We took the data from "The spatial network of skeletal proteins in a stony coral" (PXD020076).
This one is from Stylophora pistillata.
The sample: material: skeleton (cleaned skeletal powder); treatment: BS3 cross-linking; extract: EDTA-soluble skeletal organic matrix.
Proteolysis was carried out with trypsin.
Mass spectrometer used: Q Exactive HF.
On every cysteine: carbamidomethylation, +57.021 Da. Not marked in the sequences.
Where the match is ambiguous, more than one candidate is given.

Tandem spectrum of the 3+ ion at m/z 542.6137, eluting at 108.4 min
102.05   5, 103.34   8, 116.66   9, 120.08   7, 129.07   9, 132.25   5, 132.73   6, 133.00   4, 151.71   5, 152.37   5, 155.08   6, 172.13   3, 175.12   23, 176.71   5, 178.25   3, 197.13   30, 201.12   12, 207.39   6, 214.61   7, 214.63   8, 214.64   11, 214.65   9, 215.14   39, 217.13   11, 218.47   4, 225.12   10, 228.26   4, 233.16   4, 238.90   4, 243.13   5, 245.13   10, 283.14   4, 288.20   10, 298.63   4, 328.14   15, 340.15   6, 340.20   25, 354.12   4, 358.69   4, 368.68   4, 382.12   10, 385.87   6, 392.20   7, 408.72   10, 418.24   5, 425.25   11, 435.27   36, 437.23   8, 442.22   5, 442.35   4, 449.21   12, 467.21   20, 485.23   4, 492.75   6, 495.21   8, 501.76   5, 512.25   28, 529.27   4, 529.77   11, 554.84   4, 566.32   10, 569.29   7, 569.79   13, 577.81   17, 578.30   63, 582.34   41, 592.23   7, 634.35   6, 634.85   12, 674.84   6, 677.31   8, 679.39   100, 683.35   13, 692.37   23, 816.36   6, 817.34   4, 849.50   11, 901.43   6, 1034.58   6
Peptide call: EIDIPGQGLPFFLR, carrying an aluminium ion in place of three protons (+23.958 Da) at an undetermined site [fairly confident, 90%]
Taxon: Stylophora pistillata; Neutral mass: 1624.819 Da
Fragment matches: 102.05: a1+; 120.08: immonium F; 155.08: int PG; 175.12: y1+; 215.14: a2+; 217.13: int PF-CO; 225.12: b2-H2O+; 243.13: b2+; 245.13: int PF; 283.14: int PGQ; 288.20: y2+; 340.20: y5++; 354.12: a3+; 382.12: b3+; 392.20: int PFF; 418.24: y3-NH3+; 425.25: y7++; 435.27: y3+; 467.21: a4+; 495.21: b4+; 566.32: y10++; 582.34: y4+; 679.39: y5+; 683.35: y12-H2O++; 817.34: b8-NH3+; 849.50: y7+; 1034.58: y9+